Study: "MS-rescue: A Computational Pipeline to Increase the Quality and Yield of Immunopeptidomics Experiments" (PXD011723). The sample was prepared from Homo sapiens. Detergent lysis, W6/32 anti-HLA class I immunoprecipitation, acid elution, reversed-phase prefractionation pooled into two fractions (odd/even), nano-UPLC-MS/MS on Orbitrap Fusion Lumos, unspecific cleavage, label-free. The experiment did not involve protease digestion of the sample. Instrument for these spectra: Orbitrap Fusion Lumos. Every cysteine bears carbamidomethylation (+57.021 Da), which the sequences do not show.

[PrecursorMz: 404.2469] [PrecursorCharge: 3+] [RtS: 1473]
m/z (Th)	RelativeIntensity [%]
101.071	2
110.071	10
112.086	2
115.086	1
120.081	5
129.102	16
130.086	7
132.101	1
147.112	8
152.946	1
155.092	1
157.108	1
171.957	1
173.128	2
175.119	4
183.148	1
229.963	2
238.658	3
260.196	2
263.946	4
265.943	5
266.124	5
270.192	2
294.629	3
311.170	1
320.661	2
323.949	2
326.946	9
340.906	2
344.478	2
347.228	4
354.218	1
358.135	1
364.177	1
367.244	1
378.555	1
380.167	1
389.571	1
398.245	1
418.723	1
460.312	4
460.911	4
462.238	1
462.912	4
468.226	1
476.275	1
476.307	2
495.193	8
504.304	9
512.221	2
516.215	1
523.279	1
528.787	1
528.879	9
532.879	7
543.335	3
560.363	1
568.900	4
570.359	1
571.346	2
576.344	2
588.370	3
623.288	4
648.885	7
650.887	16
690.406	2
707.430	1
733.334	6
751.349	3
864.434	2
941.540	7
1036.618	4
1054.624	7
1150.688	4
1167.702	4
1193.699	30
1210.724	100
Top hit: RLPHFTKRR
Confidence in the match: firm, 99%
Also possible: nothing close
Mods: none
Bond coverage: 6 of 8
Protein: Transcription elongation factor SPT6 (SUPT6H, Q7KZ85)
Taxon: Homo sapiens
Residues whose order the peaks leave open: T6-R8
Matched peaks: 110.071 = Imm-H; 112.086 = Imm-R-NH3; 120.081 = Imm-F; 157.108 = y1-H2O; 175.119 = y1; 270.192 = b2; 354.218 = y5(2+); 367.244 = b3; 398.245 = prec-H2O(3+); 476.307 = a4; 504.304 = b4; 543.335 = y4-NH3; 560.363 = y4; 690.406 = y5-NH3; 707.430 = y5; 941.540 = y7; 1036.618 = b8; 1054.624 = y8; 1210.724 = prec